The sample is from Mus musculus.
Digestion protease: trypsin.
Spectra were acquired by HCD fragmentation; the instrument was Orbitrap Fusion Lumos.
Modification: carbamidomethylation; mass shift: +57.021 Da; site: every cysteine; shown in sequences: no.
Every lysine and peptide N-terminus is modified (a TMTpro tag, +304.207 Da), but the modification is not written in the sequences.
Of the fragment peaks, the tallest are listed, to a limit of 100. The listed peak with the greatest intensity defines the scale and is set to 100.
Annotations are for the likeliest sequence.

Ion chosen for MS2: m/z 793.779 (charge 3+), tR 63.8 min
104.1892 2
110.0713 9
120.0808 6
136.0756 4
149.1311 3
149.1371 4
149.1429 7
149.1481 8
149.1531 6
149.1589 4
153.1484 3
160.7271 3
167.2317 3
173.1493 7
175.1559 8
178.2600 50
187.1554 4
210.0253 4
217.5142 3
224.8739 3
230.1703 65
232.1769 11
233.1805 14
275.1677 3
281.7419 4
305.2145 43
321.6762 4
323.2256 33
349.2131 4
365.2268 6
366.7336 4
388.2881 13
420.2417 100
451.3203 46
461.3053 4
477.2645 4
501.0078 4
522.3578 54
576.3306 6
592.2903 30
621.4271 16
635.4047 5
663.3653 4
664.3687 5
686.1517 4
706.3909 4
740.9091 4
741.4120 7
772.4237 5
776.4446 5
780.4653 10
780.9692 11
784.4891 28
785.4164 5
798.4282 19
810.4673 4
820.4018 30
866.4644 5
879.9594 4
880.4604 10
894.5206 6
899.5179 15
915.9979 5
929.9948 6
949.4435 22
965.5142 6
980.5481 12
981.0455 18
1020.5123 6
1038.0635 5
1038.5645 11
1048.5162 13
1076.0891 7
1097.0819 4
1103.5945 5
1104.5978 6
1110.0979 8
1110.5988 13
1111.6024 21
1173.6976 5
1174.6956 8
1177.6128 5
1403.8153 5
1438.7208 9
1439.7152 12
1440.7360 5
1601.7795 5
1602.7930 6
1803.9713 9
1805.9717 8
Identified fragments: 136.08: imm. Y, 305.21: cleaved tag, 420.24: b1, 451.32: y1, 477.26: b2, 522.36: y2, 592.29: b3, 621.43: y3, 740.91: b8²⁺, 741.41: b8²⁺ isotope, 776.44: internal DEVK, 780.47: y8²⁺, 780.97: y8²⁺ isotope, 784.49: y4, 798.43: b9²⁺, 810.47: internal VKDY, 820.40: b5, 879.96: b10²⁺, 894.52: y10²⁺, 899.52: y5, 949.44: b6, 980.55: y12²⁺, 981.05: y12²⁺ isotope, 1020.51: a7, 1048.52: b7
First choice: N[Deamidated]GDLDEVKDYVAK (near certain)
Chemical formula: C87[13C]21H174N18[15N]6O34
Explained intensity: 49%
Residues whose order the peaks leave open: L4-D5